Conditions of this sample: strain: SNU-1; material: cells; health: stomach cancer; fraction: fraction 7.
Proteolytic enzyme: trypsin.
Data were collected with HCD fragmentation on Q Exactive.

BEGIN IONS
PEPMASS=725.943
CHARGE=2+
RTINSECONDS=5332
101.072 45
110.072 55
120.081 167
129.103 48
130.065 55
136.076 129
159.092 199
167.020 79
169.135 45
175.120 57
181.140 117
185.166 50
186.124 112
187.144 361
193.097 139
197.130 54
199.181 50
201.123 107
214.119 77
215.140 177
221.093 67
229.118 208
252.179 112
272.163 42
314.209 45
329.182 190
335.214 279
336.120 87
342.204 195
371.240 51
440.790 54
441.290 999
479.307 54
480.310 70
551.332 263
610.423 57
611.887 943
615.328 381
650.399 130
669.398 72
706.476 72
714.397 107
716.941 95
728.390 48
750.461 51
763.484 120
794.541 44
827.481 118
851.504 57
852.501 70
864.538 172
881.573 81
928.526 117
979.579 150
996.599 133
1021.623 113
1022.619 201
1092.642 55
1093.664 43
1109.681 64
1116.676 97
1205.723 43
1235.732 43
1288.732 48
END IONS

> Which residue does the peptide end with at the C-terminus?
R, arginine.

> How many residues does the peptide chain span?
13 residues.

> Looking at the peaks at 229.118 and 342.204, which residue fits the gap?
Gap of 113.086 observed, consistent with residue mass 113.084 for leucine or isoleucine (L/I).

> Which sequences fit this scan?
IDILDSALLR(+6)PGR(+6), near certain

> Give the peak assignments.
y1 at 181.140; a2 at 201.123; b2 at 229.118; SAL internal at 272.163; a3 at 314.209; y3 at 335.214; b3 at 342.204; y8²⁺ at 441.290; y4-NH3 at 480.310; y5 at 610.423; y11²⁺ at 611.887; y12²⁺ at 669.398; y6-NH3 at 706.476; p-H2O²⁺ at 716.941; b7 at 728.390; y7 at 794.541; y8-NH3 at 864.538; y8 at 881.573; y9-NH3 at 979.579; y9 at 996.599; y10 at 1109.681; b10 at 1116.676

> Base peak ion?
The peak at m/z 441.290 belongs to y8²⁺, i.e. the last 8 residues (SALLRPGR), charge 2+.

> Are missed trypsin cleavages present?
There are none.